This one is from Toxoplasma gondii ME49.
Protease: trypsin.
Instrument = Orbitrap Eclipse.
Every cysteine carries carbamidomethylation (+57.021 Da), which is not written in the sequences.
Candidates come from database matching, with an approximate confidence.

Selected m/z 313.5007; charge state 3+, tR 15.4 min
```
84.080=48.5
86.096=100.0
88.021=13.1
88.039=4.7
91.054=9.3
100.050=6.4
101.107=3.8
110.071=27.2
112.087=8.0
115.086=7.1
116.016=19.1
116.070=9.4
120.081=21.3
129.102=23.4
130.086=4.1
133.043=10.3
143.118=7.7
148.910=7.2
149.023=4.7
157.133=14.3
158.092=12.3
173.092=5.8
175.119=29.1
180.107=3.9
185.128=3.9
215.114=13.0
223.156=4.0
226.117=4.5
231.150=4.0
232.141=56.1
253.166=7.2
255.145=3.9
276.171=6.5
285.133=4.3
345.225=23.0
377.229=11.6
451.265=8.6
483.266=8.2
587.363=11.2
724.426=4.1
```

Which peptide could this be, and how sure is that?
KFTGCIGR
Estimated probability: 98%
Alternative assignments: none

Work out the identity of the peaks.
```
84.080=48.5 immonium K-17
86.096=100.0 immonium L/I
88.021=13.1 unassigned
88.039=4.7 unassigned
91.054=9.3 unassigned
100.050=6.4 unassigned
101.107=3.8 a1
110.071=27.2 unassigned
112.087=8.0 immonium R-17
115.086=7.1 unassigned
116.016=19.1 unassigned
116.070=9.4 unassigned
120.081=21.3 immonium F
129.102=23.4 unassigned
130.086=4.1 unassigned
133.043=10.3 immonium C(cam)
143.118=7.7 unassigned
148.910=7.2 unassigned
149.023=4.7 unassigned
157.133=14.3 unassigned
158.092=12.3 y1-17
173.092=5.8 unassigned
175.119=29.1 y1
180.107=3.9 b3-18(2+)
185.128=3.9 unassigned
215.114=13.0 y2-17
223.156=4.0 unassigned
226.117=4.5 unassigned
231.150=4.0 unassigned
232.141=56.1 y2
253.166=7.2 unassigned
255.145=3.9 unassigned
276.171=6.5 b2
285.133=4.3 unassigned
345.225=23.0 y3
377.229=11.6 unassigned
451.265=8.6 unassigned
483.266=8.2 unassigned
587.363=11.2 unassigned
724.426=4.1 unassigned
```

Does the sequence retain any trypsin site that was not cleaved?
1 found, after K1.

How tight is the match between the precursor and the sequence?
The error is -0.1 ppm relative to the theoretical m/z of 313.5007.